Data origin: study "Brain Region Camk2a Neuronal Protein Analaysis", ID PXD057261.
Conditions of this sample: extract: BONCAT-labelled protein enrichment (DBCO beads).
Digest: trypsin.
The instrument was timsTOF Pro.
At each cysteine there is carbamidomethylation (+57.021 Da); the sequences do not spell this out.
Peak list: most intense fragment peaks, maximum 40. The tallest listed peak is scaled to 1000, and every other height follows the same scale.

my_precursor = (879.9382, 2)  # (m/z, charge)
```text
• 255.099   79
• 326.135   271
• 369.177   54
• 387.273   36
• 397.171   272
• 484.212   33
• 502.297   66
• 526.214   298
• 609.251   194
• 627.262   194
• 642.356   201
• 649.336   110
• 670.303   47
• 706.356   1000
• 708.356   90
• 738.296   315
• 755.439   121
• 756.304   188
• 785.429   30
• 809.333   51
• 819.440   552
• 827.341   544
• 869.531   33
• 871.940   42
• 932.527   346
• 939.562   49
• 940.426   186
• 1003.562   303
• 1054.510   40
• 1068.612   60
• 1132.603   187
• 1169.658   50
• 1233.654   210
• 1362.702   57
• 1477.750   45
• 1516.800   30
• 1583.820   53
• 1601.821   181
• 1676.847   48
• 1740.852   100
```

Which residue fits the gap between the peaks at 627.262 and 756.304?
The match is glutamate (E): gap 129.042, residue mass 129.043.

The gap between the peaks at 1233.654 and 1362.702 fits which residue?
gap=129.048; residue=glutamate (E); residue mass=129.043

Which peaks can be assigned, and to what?
* 387.273 = y3
* 502.297 = y4
* 649.336 = y5
* 706.356 = y6
* 819.440 = y7
* 932.527 = y8
* 1003.562 = y9
* 1132.603 = y10
* 1233.654 = y11
* 1362.702 = y12
* 1601.821 = y15
* 255.099 = b2
* 326.135 = b3
* 397.171 = b4
* 526.214 = b5
* 627.262 = b6
* 756.304 = b7
* 827.341 = b8
* 940.426 = b9
* 642.356 = y6-64
* 755.439 = y7-64
* 939.562 = y9-64
* 1068.612 = y10-64
* 1169.658 = y11-64
* 708.356 = y13-18^2
* 1583.820 = y15-18
* 609.251 = b6-18
* 738.296 = b7-18
* 809.333 = b8-18
* 369.177 = a4

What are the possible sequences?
{"(+27.99)-EPAAETEALLGM(+15.99)DLVR": 0.90}

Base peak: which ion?
m/z 706.356, ion y6, the last 6 residues (GMDLVR), charge 1+.

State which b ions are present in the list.
b2, b3, b4, b5, b6, b7, b8 and b9.

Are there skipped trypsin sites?
Missed cleavages: none.

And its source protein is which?
Secernin-1 (Scrn1, Q9CZC8), residues 99 to 114.